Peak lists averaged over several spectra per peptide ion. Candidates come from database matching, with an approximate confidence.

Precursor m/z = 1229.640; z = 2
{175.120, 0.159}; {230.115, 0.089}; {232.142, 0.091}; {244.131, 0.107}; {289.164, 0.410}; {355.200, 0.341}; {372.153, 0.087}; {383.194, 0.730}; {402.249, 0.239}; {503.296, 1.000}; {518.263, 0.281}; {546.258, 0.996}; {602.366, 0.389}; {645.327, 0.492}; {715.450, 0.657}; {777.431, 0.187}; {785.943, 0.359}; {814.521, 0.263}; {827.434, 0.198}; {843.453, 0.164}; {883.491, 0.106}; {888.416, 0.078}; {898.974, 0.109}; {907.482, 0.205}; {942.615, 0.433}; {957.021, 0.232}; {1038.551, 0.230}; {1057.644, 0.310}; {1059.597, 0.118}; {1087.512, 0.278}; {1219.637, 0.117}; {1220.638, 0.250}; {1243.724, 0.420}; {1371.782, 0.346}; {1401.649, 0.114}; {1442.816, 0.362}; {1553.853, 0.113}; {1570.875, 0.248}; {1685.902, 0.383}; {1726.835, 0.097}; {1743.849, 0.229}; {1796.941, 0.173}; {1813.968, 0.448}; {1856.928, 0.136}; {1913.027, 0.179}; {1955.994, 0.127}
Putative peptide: Q(-17.03)TGLYVQDQAQWDKVLVTLGGR
Reliability: secure, 99%
Modifications: cyclisation to pyroglutamate on Q1
Chemical formula: C110H172N30O34
Calculated mass: 2457.2652 Da
Explained intensity: 94%
Assignments: 175.12: y_1 | 232.14: y_2 | 244.13: int. DK | 289.16: y_3 | 355.20: a_4 | 372.15: int. QDQ | 383.19: b_4 | 402.25: y_4 | 503.30: y_5 | 518.26: a_5 | 546.26: b_5 | 602.37: y_6 | 645.33: b_6 | 715.45: y_7 | 777.43: y_14-NH3++ | 785.94: y_14++ | 814.52: y_8 | 843.45: y_15++ | 888.42: b_8 | 898.97: y_16-NH3++ | 907.48: y_16++ | 942.62: y_9 | 957.02: y_17++ | 1038.55: y_18++ | 1057.64: y_10 | 1087.51: b_10 | 1220.64: p-H2O++ | 1243.72: y_11 | 1371.78: y_12 | 1401.65: b_12 | 1442.82: y_13 | 1553.85: y_14-NH3 | 1570.88: y_14 | 1685.90: y_15 | 1743.85: b_15 | 1796.94: y_16-NH3 | 1813.97: y_16 | 1856.93: b_16 | 1913.03: y_17 | 1955.99: b_17

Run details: The sample was taken from Escherichia coli. Fragmented by HCD.